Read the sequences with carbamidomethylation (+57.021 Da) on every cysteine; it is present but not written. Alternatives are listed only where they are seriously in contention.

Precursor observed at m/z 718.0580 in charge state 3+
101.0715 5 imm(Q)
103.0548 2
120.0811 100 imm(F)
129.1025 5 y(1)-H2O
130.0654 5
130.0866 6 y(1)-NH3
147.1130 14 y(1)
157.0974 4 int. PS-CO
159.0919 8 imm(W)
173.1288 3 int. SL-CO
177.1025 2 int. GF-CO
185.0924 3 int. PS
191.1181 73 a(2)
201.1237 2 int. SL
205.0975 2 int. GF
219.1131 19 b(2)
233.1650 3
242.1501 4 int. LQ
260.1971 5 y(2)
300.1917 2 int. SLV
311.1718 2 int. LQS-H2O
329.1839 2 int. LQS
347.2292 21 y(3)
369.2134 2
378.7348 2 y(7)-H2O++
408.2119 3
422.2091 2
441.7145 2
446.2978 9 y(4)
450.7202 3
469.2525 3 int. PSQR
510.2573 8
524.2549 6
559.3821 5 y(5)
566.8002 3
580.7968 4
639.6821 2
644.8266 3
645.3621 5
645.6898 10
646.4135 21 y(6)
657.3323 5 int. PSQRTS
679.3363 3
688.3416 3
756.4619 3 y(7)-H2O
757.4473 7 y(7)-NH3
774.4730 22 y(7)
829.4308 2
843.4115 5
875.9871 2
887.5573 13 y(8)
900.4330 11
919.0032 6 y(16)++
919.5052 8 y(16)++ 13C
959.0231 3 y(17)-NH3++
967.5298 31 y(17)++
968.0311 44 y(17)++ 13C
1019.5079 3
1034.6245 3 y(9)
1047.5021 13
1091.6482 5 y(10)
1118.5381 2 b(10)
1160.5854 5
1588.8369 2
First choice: AFPSQRTSWGFLQSLVSIK, firm
Modifications: none
Formula: C100H154N26O27
Error: +2.1 ppm
Explained intensity: 81%
Bond coverage: 12 of 18
Species: Homo sapiens
Observed mass: 2151.152 Da

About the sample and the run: Sampled organism(s): Homo sapiens. Experimental condition: material: cells; method: Q Exactive LC-MS/MS. Fragment ions were generated by HCD.